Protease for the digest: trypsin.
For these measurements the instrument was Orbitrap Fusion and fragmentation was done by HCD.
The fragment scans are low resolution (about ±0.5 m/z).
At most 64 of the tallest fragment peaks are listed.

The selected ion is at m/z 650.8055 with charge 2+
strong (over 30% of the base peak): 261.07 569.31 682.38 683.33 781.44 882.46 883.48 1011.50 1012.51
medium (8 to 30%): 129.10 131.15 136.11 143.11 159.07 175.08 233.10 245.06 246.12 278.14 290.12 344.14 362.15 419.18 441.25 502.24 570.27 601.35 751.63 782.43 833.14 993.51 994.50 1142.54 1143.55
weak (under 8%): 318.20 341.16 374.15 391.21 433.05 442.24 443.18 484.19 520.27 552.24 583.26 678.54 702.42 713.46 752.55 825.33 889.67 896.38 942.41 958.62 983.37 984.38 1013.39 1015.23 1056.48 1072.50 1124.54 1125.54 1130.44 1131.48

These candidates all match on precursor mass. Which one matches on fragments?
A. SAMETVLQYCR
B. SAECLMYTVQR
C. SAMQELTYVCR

The answer is SAMETVLQYCR, option A. The number of matched b and y ions is 14 for A, 5 for B and 8 for C.

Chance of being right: 99%
Fragment matches: 882.46 -> y7 | 682.38 -> y5 | 1011.50 -> y8 | 883.48 -> y7 isotope | 781.44 -> y6 | 1012.51 -> y8 isotope | 569.31 -> y4 | 683.33 -> y5 isotope | 261.07 -> y2-NH3 | 159.07 -> b2 | 441.25 -> y3 | 1142.54 -> y9 | 782.43 -> y6 isotope | 1143.55 -> y9 isotope | 131.15 -> a2 | 136.11 -> imm. Y | 993.51 -> y8-H2O | 290.12 -> b3 | 175.08 -> y1 | 502.24 -> b5-H2O | 278.14 -> y2 | 570.27 -> y4 isotope | 601.35 -> b6-H2O | 419.18 -> b4 | 520.27 -> b5 | 442.24 -> y3 isotope | 552.24 -> y4-NH3 | 1124.54 -> y9-H2O